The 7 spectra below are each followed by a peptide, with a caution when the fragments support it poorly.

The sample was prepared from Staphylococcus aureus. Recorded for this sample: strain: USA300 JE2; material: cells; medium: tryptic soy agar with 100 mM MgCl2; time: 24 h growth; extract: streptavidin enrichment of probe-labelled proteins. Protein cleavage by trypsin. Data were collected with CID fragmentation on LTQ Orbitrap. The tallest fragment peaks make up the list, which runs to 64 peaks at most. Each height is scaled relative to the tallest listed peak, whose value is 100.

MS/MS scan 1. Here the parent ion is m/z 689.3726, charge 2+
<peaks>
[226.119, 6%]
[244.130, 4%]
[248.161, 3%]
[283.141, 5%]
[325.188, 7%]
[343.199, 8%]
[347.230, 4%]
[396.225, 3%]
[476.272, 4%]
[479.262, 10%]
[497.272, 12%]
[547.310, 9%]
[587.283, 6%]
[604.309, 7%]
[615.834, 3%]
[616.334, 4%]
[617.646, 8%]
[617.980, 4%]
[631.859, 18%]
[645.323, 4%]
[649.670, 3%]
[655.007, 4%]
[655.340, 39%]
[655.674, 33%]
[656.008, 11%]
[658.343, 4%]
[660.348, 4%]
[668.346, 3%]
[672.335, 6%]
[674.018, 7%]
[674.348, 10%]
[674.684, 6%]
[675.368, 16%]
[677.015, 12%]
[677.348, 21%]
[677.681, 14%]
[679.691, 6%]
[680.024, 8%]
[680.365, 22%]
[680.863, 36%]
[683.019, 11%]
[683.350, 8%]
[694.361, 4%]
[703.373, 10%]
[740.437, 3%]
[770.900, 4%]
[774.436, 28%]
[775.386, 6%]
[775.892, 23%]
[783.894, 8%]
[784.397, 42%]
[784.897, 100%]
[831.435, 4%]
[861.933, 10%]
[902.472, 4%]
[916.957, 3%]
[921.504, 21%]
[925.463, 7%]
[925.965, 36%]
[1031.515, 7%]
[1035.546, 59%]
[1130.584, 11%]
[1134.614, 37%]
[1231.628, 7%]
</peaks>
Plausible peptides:
1. DKVNFVQAEVTK, probability 0.99
Interpreted peaks:
ion	m/z
b(2)-H2O	226.119
b(2)	244.130
y(2)	248.161
b(3)-H2O	325.188
b(3)	343.199
y(3)	347.230
y(4)	476.272
y(5)	547.310
b(5)-NH3	587.283
b(5)	604.309
y(11)²⁺	631.859
y(6)-NH3	658.343
y(6)	675.368
prec-H2O²⁺	680.365
prec-NH3²⁺	680.863
b(6)	703.373
y(7)	774.436
b(7)	831.435
b(8)	902.472
y(8)	921.504
b(9)	1031.515
y(9)	1035.546
b(10)	1130.584
y(10)	1134.614
b(11)	1231.628

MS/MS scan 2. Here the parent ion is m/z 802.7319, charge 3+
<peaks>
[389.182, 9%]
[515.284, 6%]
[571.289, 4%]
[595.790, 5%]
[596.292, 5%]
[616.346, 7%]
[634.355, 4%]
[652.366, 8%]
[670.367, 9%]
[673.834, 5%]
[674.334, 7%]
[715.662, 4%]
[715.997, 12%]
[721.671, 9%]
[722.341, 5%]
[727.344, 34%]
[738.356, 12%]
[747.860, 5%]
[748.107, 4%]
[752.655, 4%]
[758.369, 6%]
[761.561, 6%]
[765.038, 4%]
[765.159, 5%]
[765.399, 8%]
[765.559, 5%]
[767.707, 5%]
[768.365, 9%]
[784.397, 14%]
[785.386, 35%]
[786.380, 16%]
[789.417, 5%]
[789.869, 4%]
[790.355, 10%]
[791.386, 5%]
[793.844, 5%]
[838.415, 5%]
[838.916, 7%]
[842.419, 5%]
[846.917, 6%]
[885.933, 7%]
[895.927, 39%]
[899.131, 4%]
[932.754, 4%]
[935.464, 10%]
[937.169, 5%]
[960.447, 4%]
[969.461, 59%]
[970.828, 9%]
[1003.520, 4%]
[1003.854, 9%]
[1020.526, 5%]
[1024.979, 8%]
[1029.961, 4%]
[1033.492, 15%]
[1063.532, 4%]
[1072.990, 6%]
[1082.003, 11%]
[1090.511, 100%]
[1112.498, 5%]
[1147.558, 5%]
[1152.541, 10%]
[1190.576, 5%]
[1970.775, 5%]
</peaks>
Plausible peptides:
1. LLNQFDTVEGVYEHLDEISGK, probability 0.90
Interpreted peaks:
ion	m/z
y(5)-H2O	515.284
y(10)²⁺	595.790
y(10)²⁺ M+1	596.292
b(5)	616.346
y(12)²⁺	673.834
y(12)²⁺ M+1	674.334
y(19)³⁺	727.344
y(13)²⁺	738.356
y(20)³⁺	765.038
y(15)²⁺	838.415
y(15)²⁺ M+1	838.916
y(16)²⁺	895.927
y(17)-H2O²⁺	960.447
y(17)²⁺	969.461
y(18)-NH3²⁺	1024.979
y(18)²⁺	1033.492
y(19)-NH3²⁺	1082.003
y(19)²⁺	1090.511
y(10)	1190.576

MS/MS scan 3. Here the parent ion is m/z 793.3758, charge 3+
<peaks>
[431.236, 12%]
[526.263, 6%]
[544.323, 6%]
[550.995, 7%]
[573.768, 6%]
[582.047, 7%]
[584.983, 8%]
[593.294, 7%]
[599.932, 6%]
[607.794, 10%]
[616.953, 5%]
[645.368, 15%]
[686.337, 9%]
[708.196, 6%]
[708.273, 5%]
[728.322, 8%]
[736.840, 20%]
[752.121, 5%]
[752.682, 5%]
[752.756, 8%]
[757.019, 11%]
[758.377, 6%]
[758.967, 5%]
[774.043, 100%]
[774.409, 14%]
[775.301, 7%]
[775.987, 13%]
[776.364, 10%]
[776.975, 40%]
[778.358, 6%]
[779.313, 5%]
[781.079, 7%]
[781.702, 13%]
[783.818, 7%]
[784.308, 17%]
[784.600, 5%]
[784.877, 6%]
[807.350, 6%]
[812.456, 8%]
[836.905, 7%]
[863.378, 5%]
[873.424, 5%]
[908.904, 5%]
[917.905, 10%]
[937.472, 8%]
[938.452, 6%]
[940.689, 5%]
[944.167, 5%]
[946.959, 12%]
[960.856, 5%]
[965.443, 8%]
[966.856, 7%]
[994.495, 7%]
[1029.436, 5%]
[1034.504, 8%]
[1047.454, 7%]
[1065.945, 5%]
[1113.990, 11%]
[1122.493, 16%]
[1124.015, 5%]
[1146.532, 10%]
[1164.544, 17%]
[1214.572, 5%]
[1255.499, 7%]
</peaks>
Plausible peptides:
1. ADGEIFTETTVYNYETLQQR, probability 0.99
Interpreted peaks:
ion	m/z
y(3)	431.236
y(8)²⁺	526.263
y(4)	544.323
y(9)²⁺	607.794
y(5)	645.368
y(12)²⁺	758.377
y(6)	774.409
b(8)	863.378
y(14)²⁺	873.424
y(7)	937.472
y(15)-NH3²⁺	938.452
y(15)²⁺	946.959
y(16)-H2O²⁺	994.495
b(10)-H2O	1047.454
b(11)-H2O	1146.532
b(11)	1164.544
y(9)	1214.572

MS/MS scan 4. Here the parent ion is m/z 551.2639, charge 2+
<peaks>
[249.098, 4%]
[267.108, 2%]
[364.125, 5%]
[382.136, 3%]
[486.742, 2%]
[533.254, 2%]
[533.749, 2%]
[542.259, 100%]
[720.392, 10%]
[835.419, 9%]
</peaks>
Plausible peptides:
1. EHDPAYIEK, probability 0.90
Interpreted peaks:
ion	m/z
b(2)-H2O	249.098
b(2)	267.108
b(3)-H2O	364.125
b(3)	382.136
y(8)²⁺	486.742
prec-H2O²⁺	542.259
y(6)	720.392
y(7)	835.419

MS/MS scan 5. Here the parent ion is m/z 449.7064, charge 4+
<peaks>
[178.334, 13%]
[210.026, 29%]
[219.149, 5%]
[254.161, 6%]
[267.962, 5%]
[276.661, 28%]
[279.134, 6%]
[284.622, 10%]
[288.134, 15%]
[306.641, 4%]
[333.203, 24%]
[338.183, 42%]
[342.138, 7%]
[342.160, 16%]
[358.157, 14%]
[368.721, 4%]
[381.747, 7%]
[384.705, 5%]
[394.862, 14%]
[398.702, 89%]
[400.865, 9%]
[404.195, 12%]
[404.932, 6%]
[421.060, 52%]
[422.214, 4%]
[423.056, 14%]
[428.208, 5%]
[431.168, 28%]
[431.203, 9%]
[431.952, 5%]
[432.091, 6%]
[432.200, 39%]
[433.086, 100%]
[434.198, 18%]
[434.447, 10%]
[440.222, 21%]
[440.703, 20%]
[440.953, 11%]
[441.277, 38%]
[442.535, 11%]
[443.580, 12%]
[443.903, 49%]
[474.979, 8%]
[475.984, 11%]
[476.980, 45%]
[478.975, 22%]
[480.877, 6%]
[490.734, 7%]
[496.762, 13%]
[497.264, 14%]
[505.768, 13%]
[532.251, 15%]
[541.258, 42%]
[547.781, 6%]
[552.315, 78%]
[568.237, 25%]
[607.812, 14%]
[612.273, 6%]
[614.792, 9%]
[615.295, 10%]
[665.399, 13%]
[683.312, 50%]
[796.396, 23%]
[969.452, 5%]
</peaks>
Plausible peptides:
1. YVHHSLGEGTFDDYR, probability 0.90
Interpreted peaks:
ion	m/z
y(4)²⁺	284.622
y(2)	338.183
y(5)²⁺	358.157
b(9)²⁺	490.734
b(10)-H2O²⁺	532.251
b(10)²⁺	541.258
y(4)	568.237
b(11)²⁺	614.792
b(11)²⁺ M+1	615.295

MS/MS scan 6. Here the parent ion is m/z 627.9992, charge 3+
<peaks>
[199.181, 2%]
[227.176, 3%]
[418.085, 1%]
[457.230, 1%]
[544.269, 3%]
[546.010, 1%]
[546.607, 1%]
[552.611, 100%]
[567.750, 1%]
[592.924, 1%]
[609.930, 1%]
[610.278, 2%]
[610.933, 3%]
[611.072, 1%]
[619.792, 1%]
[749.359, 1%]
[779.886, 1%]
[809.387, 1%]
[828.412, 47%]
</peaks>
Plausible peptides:
1. LLPGSLVDIHNFTDANR, probability 0.60
Interpreted peaks:
ion	m/z
a(2)	199.181
b(2)	227.176
y(9)²⁺	544.269
y(15)³⁺	552.611
y(14)²⁺	779.886
y(15)²⁺	828.412

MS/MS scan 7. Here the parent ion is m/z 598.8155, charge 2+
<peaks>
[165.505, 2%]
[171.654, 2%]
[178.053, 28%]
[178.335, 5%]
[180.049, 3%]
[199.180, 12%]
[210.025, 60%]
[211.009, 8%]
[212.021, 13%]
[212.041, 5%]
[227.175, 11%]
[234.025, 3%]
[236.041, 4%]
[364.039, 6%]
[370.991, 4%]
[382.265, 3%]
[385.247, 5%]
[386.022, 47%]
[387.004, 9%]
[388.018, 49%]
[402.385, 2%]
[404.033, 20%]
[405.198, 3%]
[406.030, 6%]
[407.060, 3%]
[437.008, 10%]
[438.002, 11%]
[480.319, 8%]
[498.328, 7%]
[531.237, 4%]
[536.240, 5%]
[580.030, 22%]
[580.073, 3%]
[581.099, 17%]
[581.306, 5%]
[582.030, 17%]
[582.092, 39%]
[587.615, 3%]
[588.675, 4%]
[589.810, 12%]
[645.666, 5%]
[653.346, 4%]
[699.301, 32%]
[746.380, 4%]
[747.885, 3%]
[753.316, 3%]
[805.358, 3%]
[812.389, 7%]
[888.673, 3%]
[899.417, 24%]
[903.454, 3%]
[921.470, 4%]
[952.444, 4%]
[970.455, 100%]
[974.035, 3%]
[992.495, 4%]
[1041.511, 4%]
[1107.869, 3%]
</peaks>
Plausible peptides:
1. LIASIYMEEK, probability 0.99
Interpreted peaks:
ion	m/z
a(2)	199.180
b(2)	227.175
b(4)	385.247
y(3)	405.198
b(5)-H2O	480.319
b(5)	498.328
y(4)	536.240
prec-H2O²⁺	589.810
y(5)	699.301
y(6)	812.389
y(7)	899.417
b(8)	921.470
y(8)-H2O	952.444
y(8)	970.455